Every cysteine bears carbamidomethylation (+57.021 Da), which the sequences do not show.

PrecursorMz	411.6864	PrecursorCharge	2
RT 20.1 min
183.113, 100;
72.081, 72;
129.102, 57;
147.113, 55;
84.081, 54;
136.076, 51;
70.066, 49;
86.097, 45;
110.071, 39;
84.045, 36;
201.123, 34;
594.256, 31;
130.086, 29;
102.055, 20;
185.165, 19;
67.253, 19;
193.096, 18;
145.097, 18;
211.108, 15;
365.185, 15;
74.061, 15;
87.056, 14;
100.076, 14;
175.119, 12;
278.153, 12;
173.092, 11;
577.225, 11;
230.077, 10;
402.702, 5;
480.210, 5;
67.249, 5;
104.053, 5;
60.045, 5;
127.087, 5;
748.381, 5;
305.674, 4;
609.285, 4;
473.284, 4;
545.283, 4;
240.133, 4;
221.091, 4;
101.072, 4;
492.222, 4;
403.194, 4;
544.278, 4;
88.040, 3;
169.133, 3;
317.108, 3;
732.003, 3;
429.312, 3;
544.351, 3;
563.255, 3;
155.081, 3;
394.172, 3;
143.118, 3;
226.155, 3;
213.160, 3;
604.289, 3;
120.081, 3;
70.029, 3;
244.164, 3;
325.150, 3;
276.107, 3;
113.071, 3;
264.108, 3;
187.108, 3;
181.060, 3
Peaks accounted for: 147.113 is y1, 278.153 is y2, 365.185 is y3, 480.210 is y4, 594.256 is y5, 129.102 is y1-H2O, 130.086 is y1-NH3, 577.225 is y5-NH3, 211.108 is b2-H2O, 325.150 is b3-H2O, 102.055 is a1, 201.123 is a2, 317.108 is internal NDS, 60.045 is immonium S, 72.081 is immonium V, 84.045 is immonium E-H2O, 84.081 is immonium K-NH3, 87.056 is immonium N, 88.040 is immonium D, 104.053 is immonium M
Proposed peptide: EVNDSMK (confidence 0.98)
Precursor mass error: -0.8 ppm; Explained intensity: 47%; Backbone bonds with an ion: 5 of 6; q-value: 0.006; Protein: Exportin-7 (XPO7, Q9UIA9); Location: 1068-1074; Measured neutral mass: 821.358 Da; Order taken from the database: E1-V2

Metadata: Organism of origin: Homo sapiens. Conditions of this sample: strain: M9-ENL1; material: cell lysate; extract: neutravidin pull-down with biotinylated micheliolide probe. The digesting enzyme was trypsin. Fragment spectra were generated by HCD and measured on Q Exactive Plus.